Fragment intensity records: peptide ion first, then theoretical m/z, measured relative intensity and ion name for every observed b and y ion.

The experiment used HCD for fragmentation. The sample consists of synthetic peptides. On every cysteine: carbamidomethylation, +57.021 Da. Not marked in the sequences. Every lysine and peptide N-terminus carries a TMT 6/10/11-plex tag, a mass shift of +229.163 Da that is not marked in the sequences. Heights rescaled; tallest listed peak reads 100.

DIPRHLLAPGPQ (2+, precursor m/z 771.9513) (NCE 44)
147.076 39 <y1>
244.129 80 <y2>
301.151 26 <y3>
345.197 100 <b1>
398.203 14 <y4>
416.737 6 <y8(2+)>
458.281 47 <b2>
469.241 1 <y5>
481.293 7 <b6(2+)>
537.835 5 <b7(2+)>
555.334 6 <b3>
573.353 4 <b8(2+)>
695.409 6 <y7>
711.435 6 <b4>
832.468 4 <y8>
848.494 3 <b5>
961.578 2 <b6>
1074.662 2 <b7>
1085.621 2 <y10>
1198.705 3 <y11>

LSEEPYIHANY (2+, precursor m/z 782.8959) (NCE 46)
343.254 22 <b1>
430.286 20 <b2>
504.220 1 <y4>
559.329 48 <b3>
688.371 100 <b4>
785.424 29 <b5>
948.488 24 <b6>
1061.572 3 <b7>

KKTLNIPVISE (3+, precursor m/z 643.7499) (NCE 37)
148.060 15 <y1>
235.092 31 <y2>
348.177 3 <y3>
523.370 3 <b3(2+)>
544.298 2 <y5>
579.913 6 <b4(2+)>
587.428 1 <b1>
636.934 100 <b5(2+)>
693.476 84 <b6(2+)>
742.002 13 <b7(2+)>
791.537 31 <b8(2+)>
848.079 2 <b9(2+)>
1272.861 1 <b5>